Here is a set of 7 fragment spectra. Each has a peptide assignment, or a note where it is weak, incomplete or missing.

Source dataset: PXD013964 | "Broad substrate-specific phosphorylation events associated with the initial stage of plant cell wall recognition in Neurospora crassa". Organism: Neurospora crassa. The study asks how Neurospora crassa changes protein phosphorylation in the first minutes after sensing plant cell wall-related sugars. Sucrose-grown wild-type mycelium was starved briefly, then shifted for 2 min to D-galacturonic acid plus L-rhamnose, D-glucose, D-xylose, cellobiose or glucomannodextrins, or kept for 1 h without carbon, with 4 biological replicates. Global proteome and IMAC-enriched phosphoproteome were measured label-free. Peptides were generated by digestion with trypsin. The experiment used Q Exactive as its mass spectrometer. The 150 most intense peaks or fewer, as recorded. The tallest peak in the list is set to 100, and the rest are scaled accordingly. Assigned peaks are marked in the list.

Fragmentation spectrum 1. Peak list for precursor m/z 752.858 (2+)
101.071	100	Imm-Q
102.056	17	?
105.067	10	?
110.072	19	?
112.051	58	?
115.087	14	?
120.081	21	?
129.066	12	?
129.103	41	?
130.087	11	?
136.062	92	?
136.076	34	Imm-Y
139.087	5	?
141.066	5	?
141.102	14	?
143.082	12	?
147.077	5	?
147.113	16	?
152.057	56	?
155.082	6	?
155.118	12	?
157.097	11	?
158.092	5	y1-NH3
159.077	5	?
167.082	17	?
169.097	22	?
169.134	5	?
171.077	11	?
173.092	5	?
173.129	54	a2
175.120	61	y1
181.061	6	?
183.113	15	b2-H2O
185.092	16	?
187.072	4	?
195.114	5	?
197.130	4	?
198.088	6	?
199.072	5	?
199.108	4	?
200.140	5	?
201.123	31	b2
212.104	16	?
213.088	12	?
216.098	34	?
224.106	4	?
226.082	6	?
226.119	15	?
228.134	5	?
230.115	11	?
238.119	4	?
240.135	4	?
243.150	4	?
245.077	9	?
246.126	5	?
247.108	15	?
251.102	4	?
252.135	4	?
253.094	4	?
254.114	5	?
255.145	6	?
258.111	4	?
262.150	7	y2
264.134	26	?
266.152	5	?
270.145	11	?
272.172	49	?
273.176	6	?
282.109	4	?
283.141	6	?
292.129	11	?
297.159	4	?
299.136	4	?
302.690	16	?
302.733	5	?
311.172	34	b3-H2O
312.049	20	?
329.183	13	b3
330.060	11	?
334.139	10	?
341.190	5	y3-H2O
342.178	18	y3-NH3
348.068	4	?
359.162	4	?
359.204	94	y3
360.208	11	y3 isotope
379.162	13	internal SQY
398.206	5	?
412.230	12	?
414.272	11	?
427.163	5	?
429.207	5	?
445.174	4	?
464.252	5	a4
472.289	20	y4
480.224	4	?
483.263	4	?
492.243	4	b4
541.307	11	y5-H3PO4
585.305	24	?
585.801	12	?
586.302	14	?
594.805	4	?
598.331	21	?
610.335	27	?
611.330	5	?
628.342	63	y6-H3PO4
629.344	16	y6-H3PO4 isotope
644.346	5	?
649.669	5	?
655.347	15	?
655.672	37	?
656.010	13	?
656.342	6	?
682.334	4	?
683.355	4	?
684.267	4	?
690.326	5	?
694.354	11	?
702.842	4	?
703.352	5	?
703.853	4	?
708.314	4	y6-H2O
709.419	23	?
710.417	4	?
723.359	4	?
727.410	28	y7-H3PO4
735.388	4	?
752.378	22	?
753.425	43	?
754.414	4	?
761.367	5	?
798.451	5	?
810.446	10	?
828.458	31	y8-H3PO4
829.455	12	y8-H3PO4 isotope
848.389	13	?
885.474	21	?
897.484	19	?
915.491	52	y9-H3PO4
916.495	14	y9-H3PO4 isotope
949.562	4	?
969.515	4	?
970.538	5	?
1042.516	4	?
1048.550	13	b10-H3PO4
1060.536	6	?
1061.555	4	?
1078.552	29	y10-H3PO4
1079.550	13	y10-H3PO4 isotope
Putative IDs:
- LSQYSTVSS(ph)IPSR (fair, 75%)
- LSQYSTVS(ph)SIPSR (speculative, 20%)
From protein: SH3 domain-containing protein (NCU03113, Q7SFY1)

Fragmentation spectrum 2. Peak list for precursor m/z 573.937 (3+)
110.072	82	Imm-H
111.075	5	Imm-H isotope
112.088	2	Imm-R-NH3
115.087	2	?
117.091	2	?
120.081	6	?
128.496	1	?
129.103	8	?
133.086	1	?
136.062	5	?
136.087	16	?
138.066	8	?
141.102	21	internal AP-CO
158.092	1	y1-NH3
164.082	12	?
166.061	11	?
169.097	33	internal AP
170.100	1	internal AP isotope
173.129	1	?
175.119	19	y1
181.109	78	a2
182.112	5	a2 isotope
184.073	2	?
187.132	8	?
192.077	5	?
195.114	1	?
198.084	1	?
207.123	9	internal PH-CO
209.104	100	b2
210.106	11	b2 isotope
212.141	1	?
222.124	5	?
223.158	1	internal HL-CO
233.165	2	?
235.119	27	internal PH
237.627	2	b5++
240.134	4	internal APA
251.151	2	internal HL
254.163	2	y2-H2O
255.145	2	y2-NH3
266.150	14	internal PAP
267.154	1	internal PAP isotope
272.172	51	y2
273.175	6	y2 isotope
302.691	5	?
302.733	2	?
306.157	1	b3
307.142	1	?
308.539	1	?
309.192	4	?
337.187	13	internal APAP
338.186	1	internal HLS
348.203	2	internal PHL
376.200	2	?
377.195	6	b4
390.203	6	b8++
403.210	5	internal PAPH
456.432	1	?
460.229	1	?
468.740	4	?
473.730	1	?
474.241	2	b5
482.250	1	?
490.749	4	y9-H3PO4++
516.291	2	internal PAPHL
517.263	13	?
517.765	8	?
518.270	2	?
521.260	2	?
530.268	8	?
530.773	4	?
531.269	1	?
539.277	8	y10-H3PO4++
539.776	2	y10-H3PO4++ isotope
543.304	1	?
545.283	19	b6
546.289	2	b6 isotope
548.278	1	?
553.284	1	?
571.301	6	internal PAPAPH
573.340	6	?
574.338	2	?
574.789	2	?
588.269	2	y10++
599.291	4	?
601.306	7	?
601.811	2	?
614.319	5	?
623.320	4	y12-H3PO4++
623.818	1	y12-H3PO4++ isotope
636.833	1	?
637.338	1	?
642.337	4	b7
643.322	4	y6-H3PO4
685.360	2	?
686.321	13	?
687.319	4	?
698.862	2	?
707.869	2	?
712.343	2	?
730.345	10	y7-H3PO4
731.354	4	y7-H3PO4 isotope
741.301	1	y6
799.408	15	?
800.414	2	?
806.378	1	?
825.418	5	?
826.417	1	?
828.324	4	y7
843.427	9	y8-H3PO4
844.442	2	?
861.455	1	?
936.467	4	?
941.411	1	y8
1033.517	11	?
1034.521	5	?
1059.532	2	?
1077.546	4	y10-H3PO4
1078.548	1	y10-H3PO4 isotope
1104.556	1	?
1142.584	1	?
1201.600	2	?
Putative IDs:
- HAPAPAPHLSSNTS(ph)PR (good, 85%)
- HAPAPAPHLSS(ph)NTSPR (speculative, 10%)
Formula: C70H111N24O25P
Bonds covered: 11 of 15
From protein: Bromodomain protein-3 (bdp-3, V5IPQ4)

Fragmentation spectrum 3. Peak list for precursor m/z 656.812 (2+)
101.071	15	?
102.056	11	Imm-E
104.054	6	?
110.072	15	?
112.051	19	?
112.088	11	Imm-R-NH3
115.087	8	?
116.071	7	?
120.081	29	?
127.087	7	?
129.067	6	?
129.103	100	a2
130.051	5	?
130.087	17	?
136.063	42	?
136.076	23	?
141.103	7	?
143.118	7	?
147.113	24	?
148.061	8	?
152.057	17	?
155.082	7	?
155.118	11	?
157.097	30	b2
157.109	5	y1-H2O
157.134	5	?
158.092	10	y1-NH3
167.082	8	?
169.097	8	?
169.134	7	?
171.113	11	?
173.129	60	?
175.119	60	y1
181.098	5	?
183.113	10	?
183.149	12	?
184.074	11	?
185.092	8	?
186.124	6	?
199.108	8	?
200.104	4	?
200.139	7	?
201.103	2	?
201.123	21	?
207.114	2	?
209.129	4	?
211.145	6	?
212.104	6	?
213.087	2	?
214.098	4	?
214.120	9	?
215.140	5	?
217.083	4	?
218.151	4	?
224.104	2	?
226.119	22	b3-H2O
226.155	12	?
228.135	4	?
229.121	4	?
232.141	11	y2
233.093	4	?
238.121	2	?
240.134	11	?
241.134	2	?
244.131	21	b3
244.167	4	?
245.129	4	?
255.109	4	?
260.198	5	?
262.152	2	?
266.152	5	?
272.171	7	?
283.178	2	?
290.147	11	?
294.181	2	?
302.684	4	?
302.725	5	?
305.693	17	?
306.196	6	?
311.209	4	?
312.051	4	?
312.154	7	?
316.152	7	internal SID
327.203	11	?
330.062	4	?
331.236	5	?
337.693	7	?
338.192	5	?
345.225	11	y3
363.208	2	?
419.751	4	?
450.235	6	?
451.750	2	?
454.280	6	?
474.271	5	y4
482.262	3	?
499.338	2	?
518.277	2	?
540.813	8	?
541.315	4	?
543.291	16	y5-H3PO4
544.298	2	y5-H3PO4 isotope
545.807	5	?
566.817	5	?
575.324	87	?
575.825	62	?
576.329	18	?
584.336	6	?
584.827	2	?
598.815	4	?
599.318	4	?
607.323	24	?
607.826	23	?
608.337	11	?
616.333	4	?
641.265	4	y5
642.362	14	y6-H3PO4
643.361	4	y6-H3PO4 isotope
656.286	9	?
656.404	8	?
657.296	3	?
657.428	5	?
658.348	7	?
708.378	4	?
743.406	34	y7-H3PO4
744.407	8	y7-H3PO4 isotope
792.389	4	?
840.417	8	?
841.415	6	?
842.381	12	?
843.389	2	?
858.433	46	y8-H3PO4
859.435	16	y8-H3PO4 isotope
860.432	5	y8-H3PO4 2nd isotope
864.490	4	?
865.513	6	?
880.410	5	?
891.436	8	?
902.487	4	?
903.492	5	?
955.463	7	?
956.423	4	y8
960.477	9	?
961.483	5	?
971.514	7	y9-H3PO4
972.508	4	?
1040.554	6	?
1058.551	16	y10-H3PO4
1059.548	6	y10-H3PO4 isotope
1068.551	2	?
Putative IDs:
- GVSIDTVS(ph)ELGR (firm, 99%)
Formula: C51H90N15O23P
Bonds covered: 8 of 11
From protein: Myb-like domain-containing protein (NCU01991, Q7SFP0)

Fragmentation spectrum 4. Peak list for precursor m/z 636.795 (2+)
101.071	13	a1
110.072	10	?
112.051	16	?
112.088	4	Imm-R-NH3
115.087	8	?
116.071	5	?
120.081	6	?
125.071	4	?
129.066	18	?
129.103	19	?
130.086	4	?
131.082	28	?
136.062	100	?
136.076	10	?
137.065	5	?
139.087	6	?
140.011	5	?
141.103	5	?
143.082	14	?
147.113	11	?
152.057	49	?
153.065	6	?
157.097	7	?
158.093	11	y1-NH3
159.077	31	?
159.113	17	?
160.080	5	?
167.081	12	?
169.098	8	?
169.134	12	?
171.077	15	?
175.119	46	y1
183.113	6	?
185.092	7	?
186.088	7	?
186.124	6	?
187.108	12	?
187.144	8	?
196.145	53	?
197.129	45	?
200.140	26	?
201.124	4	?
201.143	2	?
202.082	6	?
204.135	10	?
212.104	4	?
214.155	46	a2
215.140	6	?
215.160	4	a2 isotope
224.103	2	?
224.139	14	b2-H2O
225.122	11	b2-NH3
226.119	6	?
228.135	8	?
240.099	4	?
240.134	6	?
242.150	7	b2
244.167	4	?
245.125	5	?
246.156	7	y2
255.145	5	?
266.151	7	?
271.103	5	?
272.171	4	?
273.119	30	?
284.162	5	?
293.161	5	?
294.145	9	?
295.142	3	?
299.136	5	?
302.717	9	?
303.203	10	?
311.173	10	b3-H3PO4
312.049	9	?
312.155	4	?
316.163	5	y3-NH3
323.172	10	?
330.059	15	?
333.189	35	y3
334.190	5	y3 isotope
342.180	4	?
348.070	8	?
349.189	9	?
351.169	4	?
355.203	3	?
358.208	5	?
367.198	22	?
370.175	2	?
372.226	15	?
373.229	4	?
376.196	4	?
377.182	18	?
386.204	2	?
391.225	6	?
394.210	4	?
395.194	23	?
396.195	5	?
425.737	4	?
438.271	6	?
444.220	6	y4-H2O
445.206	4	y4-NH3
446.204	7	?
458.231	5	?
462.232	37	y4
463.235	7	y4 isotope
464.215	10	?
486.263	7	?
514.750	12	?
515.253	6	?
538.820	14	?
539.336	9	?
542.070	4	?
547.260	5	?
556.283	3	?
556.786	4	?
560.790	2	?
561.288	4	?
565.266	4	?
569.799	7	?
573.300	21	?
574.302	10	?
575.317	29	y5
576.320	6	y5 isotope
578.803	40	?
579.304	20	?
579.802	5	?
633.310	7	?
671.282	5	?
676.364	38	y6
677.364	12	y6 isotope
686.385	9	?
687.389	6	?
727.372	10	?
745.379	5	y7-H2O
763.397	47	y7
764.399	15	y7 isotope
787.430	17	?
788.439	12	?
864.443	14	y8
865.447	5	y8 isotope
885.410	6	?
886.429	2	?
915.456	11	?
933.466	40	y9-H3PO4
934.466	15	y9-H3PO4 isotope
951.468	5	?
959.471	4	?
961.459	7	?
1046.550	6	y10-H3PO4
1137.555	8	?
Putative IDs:
- QIS(ph)TSTIESAR (firm, 99%)
Formula: C48H86N15O23P
Bonds covered: 9 of 10
From protein: Histone deacetylase HosB (hda-4, Q7S8C9)

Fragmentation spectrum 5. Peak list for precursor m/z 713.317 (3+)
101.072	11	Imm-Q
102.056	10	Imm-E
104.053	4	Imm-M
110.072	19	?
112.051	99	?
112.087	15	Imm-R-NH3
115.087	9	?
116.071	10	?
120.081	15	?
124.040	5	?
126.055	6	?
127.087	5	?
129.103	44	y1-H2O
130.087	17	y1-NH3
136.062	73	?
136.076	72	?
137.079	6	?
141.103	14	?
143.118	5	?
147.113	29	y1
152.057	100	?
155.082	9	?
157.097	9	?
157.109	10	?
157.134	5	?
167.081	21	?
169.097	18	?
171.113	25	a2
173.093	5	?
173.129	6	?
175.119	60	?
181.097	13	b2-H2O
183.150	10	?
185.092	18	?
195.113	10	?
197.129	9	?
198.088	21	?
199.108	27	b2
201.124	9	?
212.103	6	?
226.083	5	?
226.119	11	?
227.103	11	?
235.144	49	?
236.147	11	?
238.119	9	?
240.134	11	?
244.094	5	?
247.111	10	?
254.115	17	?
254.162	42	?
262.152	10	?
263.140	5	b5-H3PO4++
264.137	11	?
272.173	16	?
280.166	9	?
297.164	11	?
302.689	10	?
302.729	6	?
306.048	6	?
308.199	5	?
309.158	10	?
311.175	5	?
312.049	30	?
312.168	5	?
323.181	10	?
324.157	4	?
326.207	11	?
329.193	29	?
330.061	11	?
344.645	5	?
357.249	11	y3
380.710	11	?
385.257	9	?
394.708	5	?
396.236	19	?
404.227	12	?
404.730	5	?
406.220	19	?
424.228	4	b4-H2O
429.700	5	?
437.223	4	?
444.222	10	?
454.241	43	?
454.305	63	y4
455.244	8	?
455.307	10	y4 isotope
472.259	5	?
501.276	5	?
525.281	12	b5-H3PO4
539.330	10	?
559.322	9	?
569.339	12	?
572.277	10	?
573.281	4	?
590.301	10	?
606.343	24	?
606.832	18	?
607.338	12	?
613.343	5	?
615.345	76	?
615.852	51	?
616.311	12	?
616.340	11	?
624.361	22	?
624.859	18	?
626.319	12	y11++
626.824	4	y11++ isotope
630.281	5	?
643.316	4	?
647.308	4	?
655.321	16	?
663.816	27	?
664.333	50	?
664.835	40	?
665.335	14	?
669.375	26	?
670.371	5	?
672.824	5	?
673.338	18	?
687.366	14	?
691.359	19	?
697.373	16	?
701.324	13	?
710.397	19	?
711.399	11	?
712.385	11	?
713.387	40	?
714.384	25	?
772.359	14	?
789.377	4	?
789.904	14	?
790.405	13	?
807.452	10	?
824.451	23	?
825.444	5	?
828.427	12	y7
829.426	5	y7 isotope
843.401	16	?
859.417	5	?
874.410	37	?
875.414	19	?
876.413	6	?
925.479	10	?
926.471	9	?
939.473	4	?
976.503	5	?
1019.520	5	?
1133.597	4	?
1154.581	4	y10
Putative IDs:
- TPSRT(ph)PS(ph)PPTQMNEPPIK (tentative, 50%)
- T(ph)PSRTPS(ph)PPTQMNEPPIK (speculative, 20%)
- TPS(ph)RTPS(ph)PPTQMNEPPIK (speculative, 15%)
- another sequence or form (speculative, 15%)
From protein: Kinesin-like protein KIP2 (NCU02626, Q7SDI4)

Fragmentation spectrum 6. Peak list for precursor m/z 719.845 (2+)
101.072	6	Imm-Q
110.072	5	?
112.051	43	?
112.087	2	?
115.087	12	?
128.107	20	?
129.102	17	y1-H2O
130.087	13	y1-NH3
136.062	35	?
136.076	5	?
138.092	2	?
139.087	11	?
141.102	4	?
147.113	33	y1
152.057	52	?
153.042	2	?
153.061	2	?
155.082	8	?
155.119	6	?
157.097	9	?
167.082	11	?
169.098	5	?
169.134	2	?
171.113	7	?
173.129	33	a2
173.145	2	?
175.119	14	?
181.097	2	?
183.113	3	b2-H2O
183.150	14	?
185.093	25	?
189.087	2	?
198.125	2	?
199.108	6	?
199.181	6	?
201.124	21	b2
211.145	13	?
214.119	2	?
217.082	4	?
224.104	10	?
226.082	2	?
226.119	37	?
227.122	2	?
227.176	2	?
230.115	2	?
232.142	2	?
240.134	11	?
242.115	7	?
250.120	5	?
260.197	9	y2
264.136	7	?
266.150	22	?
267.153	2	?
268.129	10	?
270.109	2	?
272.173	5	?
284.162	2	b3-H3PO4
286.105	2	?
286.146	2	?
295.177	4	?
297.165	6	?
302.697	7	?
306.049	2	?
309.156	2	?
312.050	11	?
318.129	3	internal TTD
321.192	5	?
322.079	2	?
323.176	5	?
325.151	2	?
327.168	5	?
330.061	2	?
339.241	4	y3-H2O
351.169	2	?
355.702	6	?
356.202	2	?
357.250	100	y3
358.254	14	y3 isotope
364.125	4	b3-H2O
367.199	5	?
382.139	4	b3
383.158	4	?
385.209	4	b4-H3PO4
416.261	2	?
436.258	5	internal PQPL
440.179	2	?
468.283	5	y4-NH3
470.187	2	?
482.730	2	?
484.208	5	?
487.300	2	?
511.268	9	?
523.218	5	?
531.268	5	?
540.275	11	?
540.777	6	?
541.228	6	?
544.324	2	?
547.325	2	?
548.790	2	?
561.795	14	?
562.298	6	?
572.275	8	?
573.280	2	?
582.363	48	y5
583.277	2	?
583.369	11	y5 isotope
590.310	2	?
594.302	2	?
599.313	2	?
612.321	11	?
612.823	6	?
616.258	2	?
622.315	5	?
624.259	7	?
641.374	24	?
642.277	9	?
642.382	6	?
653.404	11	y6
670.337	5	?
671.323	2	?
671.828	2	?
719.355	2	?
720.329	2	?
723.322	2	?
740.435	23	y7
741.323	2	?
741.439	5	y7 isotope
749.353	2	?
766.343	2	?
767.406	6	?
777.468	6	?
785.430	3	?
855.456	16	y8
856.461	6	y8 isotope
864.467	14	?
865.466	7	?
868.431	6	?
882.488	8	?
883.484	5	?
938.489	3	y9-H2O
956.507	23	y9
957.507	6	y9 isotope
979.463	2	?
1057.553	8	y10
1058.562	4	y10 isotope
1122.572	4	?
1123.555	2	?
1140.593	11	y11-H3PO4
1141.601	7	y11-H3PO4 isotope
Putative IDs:
- VTT(ph)TTDSAPQPLK (good, 90%)
- VT(ph)TTTDSAPQPLK (speculative, 5%)
Formula: C58H100N15O25P
Bonds covered: 10 of 12
From protein: MADS-box MEF2 type transcription factor MIG1 (NCU02558, Q7SHQ7)

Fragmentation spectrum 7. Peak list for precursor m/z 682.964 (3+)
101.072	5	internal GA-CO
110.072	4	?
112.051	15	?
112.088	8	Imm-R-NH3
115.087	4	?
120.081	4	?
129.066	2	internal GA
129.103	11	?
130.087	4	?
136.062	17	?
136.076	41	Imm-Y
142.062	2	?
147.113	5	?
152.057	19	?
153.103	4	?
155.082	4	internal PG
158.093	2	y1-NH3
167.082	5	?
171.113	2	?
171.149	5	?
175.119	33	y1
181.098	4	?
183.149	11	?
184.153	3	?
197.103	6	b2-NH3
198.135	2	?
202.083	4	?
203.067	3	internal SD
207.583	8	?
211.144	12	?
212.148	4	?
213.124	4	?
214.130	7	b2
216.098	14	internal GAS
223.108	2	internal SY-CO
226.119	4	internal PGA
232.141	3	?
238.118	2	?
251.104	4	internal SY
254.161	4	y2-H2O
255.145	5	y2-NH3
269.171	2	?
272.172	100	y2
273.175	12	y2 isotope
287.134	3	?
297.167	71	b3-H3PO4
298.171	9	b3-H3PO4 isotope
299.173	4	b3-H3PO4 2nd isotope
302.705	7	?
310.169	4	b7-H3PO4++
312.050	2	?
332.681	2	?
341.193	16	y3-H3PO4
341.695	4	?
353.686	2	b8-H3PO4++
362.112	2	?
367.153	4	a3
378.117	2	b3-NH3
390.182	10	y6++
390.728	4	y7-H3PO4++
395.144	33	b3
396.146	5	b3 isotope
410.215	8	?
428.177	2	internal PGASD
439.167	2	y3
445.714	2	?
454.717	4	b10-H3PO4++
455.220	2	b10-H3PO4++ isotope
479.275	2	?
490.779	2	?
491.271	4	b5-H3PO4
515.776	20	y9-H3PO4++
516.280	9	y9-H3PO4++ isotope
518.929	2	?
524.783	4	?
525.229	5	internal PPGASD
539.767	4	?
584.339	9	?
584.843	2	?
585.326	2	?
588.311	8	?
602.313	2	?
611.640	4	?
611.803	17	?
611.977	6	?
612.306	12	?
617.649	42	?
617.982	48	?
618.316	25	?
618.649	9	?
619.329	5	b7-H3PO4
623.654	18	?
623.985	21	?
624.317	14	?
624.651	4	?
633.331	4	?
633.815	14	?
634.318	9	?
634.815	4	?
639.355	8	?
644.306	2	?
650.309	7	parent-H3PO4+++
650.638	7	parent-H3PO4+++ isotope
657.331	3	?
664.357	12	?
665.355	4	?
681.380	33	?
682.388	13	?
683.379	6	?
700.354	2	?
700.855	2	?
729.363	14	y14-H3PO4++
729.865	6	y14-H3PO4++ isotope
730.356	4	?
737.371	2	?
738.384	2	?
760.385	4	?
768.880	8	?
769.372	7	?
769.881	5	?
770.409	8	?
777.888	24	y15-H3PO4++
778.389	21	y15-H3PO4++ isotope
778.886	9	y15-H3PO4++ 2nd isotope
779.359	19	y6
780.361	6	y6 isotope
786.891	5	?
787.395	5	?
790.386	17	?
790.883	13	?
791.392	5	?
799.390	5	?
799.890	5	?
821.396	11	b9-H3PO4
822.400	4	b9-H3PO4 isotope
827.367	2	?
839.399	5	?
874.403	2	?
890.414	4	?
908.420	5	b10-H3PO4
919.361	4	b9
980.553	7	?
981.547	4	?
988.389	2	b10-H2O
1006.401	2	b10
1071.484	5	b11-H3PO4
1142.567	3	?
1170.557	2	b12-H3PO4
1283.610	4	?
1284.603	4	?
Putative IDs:
- GRT(ph)PPGASDSYVPSRS(ph)PR (good, 95%)
Formula: C79H129N27O33P2
Bonds covered: 8 of 17
From protein: Uncharacterized protein (NCU01527, Q7RY63)